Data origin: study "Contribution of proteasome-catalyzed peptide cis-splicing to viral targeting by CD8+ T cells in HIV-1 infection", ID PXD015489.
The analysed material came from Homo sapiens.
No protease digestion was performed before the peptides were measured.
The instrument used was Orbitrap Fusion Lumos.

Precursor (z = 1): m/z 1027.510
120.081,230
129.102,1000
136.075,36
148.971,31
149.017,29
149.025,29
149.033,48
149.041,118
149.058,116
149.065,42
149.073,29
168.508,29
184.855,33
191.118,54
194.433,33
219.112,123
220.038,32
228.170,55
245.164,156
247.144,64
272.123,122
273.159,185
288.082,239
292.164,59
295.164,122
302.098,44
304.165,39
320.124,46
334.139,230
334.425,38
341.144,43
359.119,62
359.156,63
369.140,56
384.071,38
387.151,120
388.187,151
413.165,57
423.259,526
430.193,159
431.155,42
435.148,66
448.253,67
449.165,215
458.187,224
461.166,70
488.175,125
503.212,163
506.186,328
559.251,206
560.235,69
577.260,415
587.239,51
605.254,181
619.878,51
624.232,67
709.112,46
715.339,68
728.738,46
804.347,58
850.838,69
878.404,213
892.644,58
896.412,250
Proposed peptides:
1. FADDGVKYL: 0.99
Modifications: none | Chemical formula: C48H70N10O15 | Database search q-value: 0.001 | From protein: N6-Methyl-AMP deaminase (MAPDA, Q6DHV7) | Measured neutral mass: 1026.503 Da
Explained peaks: 120.081 imm. F, 136.075 imm. Y, 191.118 a2, 219.112 b2, 272.123 int. DGV, 288.082 int. DDG, 295.164 y2, 302.098 int. ADD, 334.139 b3, 359.119 int. ADDG, 387.151 int. DDGV, 423.259 y3, 431.155 b4-H2O, 448.253 int. GVKY, 449.165 b4, 488.175 b5-H2O, 506.186 b5, 577.260 a6, 587.239 b6-H2O, 605.254 b6, 715.339 b7-H2O, 878.404 b8-H2O, 896.412 b8